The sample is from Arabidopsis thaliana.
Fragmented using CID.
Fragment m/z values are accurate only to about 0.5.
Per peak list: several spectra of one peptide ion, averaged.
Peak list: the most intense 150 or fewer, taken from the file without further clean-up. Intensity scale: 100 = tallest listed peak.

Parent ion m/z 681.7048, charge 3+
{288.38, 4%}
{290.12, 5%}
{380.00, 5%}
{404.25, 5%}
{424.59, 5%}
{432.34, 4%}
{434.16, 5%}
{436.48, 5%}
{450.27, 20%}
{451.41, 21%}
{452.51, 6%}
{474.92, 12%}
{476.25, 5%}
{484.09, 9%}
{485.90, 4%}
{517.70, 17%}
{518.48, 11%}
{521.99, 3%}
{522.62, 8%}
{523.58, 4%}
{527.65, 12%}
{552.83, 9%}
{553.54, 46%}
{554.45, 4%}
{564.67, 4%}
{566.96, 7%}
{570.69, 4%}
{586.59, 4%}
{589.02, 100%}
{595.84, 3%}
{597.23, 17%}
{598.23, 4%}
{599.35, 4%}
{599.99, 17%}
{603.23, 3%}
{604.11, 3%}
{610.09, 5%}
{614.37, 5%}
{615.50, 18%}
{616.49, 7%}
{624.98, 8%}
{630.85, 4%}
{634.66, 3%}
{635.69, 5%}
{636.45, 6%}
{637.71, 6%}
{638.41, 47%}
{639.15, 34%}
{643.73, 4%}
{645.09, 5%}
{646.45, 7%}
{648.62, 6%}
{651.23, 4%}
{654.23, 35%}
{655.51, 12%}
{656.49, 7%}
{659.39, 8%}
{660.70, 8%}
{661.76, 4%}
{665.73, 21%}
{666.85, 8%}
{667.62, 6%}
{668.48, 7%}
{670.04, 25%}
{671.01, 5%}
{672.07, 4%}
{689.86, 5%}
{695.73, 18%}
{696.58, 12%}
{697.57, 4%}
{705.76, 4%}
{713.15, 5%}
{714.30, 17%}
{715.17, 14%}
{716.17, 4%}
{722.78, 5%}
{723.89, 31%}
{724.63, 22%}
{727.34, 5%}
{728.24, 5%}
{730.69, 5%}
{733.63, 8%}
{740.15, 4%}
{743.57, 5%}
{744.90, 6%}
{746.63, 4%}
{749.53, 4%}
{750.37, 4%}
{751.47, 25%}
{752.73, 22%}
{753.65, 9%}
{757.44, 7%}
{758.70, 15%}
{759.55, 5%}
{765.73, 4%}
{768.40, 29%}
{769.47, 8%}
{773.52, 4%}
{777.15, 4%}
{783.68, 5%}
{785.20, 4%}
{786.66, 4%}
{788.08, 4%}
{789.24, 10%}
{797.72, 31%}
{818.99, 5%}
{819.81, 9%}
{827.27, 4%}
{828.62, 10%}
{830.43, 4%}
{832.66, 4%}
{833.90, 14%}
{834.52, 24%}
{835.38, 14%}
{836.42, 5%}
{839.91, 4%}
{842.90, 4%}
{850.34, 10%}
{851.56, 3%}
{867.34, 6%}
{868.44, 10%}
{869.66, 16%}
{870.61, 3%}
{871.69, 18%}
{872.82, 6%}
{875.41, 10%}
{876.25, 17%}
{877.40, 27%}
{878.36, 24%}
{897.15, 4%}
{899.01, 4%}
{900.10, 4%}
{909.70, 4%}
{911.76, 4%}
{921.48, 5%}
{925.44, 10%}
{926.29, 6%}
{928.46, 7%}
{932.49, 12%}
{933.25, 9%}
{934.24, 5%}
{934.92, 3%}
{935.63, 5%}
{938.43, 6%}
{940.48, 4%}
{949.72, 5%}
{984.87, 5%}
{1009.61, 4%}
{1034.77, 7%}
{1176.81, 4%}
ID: (itraq8)-QILVIYAAVNGFC(cam)DR
Posterior probability: 99%
Mods: an iTRAQ 8-plex tag on the N-terminus and carbamidomethylation on C13; Elemental formula: C85[13C]7H147N24[15N]O25S; Monoisotopic mass: 2042.0926 Da; Explained intensity: 31%; Order taken from the database: Q1-L3, C13-R15
Marked peaks:
| m/z | ion |
|---|---|
| 450.27 | y3 |
| 553.54 | b7++ |
| 589.02 | b8++ |
| 597.23 | y4 |
| 598.23 | y4 M+1 |
| 638.41 | b9++ |
| 654.23 | y5 |
| 659.39 | b3 |
| 695.73 | b10++ |
| 723.89 | b11++ |
| 758.70 | b4 |
| 759.55 | b4 M+1 |
| 768.40 | y6 |
| 769.47 | y6 M+1 |
| 797.72 | b12++ |
| 871.69 | b5 |
| 872.82 | b5 M+1 |
| 938.43 | y8 |
| 1009.61 | y9 |
| 1034.77 | b6 |
| 1176.81 | b8 |